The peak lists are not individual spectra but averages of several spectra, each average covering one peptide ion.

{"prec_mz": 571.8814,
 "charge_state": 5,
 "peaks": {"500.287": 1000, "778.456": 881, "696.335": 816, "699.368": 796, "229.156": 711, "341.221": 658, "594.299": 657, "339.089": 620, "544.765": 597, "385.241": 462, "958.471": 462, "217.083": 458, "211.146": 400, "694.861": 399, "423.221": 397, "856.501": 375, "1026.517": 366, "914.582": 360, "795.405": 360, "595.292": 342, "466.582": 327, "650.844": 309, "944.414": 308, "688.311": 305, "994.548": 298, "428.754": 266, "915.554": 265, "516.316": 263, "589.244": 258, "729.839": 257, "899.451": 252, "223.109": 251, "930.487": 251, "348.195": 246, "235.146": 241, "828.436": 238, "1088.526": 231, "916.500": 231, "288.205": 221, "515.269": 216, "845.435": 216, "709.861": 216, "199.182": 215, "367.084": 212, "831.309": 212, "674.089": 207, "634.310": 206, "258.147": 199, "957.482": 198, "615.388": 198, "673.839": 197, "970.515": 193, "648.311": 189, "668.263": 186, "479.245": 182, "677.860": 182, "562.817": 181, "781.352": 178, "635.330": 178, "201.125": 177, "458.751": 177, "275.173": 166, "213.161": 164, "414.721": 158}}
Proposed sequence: YSEDHAQIKEWAPLVMEGRDPQQK, probability 90%
Modifications: none
Calculated monoisotopic mass: 2854.3708 Da
Intensity explained: 29%
Protein match: Malate:quinone oxidoreductase (mqo, P33940)
Taxon: Escherichia coli
Residues whose order the peaks leave open: Y1-I8, K9-A12, G18-D20, P21-Q22, Q23-K24
Assigned peaks: 223.109: a2, 258.147: y2-17, 275.173: y2, 414.721: y7^2+, 466.582: y12^3+, 479.245: y8^2+, 500.287: y4, 515.269: int. KEWA, 544.765: y9^2+, 594.299: y10^2+, 650.844: y11^2+, 699.368: y12^2+, 729.839: b12^2+, 828.436: y7, 944.414: b8, 957.482: y8, 1088.526: y9

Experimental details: Origin (species): Escherichia coli. Fragmentation was carried out by HCD.